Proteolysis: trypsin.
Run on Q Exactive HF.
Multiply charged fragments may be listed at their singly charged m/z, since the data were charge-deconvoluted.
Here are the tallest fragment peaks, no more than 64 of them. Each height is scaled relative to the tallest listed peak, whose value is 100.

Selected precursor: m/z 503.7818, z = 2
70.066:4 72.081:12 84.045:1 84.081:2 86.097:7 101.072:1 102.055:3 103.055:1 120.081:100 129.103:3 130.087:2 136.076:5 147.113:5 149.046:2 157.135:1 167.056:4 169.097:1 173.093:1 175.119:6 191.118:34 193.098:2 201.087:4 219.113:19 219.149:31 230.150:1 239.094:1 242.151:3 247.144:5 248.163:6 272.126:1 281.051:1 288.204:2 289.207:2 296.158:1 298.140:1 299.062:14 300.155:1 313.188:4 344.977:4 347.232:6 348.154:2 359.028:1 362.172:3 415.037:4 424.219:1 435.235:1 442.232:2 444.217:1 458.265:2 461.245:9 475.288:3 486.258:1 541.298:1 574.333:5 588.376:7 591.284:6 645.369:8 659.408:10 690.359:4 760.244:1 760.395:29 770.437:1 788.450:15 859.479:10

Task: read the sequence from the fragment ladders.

Precursor (2+) at m/z 503.7818: neutral mass 1005.549 Da.

In the y series, reading runs from the C-terminus and begins at water plus a proton (19.018):
y1 147.113: +128.095 = K
y2 248.163: +101.050 = T
y3 347.232: +99.069 = V
y4 475.288: +128.056 = Q
y5 588.376: +113.088 = L/I
y6 659.408: +71.032 = A
y7 788.450: +129.042 = E
y8 859.479: +71.029 = A
Taking the last y ion from MH+ leaves 147.08 = F

b ladder, read from the N-terminal end, beginning with a proton (1.007):
b2 219.113: +218.106 = a gap that fits A + F (order open)
b3 348.154: +129.041 = E

The matched peptide is FAEALQVTK, calculated mass 1005.549 Da. The steps do not tell L from I, so the letters chosen there are not shown by the ladders.

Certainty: 0.99
Fragment ions: y1 (147.113) | y2 (248.163) | y3 (347.232) | y4 (475.288) | y5 (588.376) | y6 (659.408) | y7 (788.450) | y8 (859.479) | b2 (219.113) | b3 (348.154) | y1-H2O (129.103) | y1-NH3 (130.087) | y2-H2O (230.150) | y4-NH3 (458.265) | y7-H2O (770.437) | a2 (191.118) | internal-AE-CO (173.093) | internal-AE (201.087) | internal-LQ (242.151) | internal-AEA (272.126) | internal-ALQ (313.188) | internal-EALQ (442.232) | imm V (72.081) | imm E-H2O (84.045) | imm K-NH3 (84.081) | imm L/I (86.097) | imm Q (101.072) | imm E (102.055) | imm F (120.081)